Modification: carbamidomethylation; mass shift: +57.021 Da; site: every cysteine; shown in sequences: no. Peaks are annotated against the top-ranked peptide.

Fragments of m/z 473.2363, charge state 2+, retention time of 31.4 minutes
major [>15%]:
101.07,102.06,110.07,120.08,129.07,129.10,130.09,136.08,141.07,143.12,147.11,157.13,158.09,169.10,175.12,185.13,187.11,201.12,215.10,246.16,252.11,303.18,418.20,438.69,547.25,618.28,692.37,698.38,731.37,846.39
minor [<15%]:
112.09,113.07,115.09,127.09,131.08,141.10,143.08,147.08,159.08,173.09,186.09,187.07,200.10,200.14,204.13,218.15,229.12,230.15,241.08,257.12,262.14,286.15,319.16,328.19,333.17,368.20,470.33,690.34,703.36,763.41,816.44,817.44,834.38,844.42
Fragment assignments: 175.12: y1+ +R; 246.16: y2+ +A; 303.18: y3+ +G; 418.20: y4+ +D; 547.25: y5+ +E; 618.28: y6+ +A; 731.37: y7+ +L; 846.39: y8+ +D; 215.10: b2+ +VD; 328.19: b3+ +L; 158.09: y1-NH3+; 286.15: y3-NH3+; 187.11: a2+; 101.07: int. GA-CO; 129.07: int. GA; 157.13: int. LA-CO; 185.13: int. LA; 201.12: int. DL-CO; 229.12: int. DL; 102.06: imm. E; 112.09: imm. R-NH3
Interpretation: VDLAEDGAR
Match confidence: 99%
PTMs: none
Formula: C38H64N12O16
From protein: Uncharacterized protein (D9Q98_004506, A0A9D4TR31)
Protein's organism: Chlorella vulgaris
Residues the ladder does not order: none

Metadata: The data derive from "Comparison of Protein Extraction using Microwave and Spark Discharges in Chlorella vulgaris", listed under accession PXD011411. Source organism: Chlorella vulgaris. Sample conditions: material: whole cells; treatment: spark discharge; extract: pellet; time: directly processed. The protease here was trypsin. Run on Q Exactive, fragmented with HCD.